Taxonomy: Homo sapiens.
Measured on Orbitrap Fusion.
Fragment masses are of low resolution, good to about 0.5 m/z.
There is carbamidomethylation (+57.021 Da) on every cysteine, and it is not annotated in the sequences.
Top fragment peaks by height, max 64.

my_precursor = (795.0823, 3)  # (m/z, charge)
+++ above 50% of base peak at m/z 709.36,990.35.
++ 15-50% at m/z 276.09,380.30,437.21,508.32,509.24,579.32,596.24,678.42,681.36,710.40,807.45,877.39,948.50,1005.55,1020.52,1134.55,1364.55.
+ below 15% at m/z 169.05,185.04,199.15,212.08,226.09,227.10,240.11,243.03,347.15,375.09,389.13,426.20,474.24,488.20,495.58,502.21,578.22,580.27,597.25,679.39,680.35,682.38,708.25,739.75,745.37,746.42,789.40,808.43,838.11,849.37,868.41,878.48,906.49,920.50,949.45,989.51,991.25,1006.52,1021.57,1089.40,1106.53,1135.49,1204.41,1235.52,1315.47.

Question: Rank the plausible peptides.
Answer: R(+10)VENSIPAAGETQNVEVAAGPAGK(+8)
Reliability: 99%

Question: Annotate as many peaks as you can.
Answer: b(6) = 709.36, y(5) = 437.21, y(9) = 807.45, y(7) = 579.32, y(6) = 508.32, b(6) isotope = 710.40, y(8) = 678.42, b(5) = 596.24, y(4) = 380.30, y(11) = 1020.52, b(8) = 877.39, b(11) = 1134.55, b(9) = 948.50, b(10) = 1005.55, y(9) isotope = 808.43, y(11) isotope = 1021.57, y(2) = 212.08, y(10) = 906.49, y(7) isotope = 580.27, y(8) isotope = 679.39, b(9) isotope = 949.45, b(11) isotope = 1135.49, b(10) isotope = 1006.52, b(8) isotope = 878.48, y(18)++ = 838.11, b(5)-H2O = 578.22, b(5) isotope = 597.25, a(9) = 920.50, b(12) = 1235.52, b(14)++ = 739.75

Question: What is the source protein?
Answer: Spliceosome associated factor 3, U4/U6 recycling protein (SART3, Q15020), residues 646 to 669.